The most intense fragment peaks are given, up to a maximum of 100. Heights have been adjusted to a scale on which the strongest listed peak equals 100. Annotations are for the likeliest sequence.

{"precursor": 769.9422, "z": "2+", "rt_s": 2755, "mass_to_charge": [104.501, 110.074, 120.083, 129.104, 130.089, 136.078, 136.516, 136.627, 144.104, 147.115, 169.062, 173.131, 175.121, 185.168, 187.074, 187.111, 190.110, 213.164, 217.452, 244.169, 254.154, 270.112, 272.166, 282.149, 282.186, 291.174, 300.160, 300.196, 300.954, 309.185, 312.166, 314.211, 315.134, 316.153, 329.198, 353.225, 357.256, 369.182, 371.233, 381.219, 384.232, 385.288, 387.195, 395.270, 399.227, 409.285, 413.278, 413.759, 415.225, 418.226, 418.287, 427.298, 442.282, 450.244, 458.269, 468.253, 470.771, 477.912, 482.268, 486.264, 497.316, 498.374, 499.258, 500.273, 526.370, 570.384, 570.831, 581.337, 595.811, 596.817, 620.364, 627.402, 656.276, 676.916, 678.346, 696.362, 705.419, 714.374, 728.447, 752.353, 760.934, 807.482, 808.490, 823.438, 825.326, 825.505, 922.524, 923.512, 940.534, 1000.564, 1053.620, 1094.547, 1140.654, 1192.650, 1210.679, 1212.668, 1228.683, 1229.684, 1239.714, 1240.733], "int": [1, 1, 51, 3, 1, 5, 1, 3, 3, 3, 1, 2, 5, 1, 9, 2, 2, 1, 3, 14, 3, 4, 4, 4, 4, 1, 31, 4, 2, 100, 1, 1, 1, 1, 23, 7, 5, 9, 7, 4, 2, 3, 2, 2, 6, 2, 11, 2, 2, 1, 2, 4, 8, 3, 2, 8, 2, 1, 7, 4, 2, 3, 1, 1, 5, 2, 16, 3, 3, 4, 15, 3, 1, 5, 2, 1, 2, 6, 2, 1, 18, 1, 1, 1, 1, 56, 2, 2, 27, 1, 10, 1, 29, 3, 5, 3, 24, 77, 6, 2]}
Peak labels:
169.062  b2-18
175.121  y1
185.168  int LV-28
187.074  b2
187.111  int VS
213.164  int LV
272.166  a3
282.149  b3-18
282.186  int LVS-18
300.160  b3
300.196  int LVS
316.153  int SID
329.198  y3
371.233  a4
381.219  b4-18
384.232  int PTGK
399.227  b4
415.225  int VSID
442.282  y4
458.269  a5
468.253  b5-18
470.771  y9^2
486.264  b5
497.316  int PTGKL
570.384  y5
570.831  y11^2
581.337  b6-18
620.364  y12^2
627.402  y6
696.362  b7-18
705.419  y14^2
714.374  b7
728.447  y7
760.934  precursor-18^2
825.505  y8
922.524  y9-18
923.512  y9-17
940.534  y9
1053.620  y10
1140.654  y11
1210.679  b12
1239.714  y12
Candidate: EGLVSIDPTGKLPGR - 99%
Chemical formula: C67H115N19O22 | Monoisotopic mass: 1537.8464 Da | Mass error: +15.2 ppm | Measured neutral mass: 1537.870 Da

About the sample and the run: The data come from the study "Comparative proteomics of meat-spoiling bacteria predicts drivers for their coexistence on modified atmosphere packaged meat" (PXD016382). The sample: material: bacterial cells; medium: meat simulation medium; time: exponential growth phase. The enzyme used for digestion was trypsin. Which instrument and fragmentation? Q Exactive HF-X and HCD.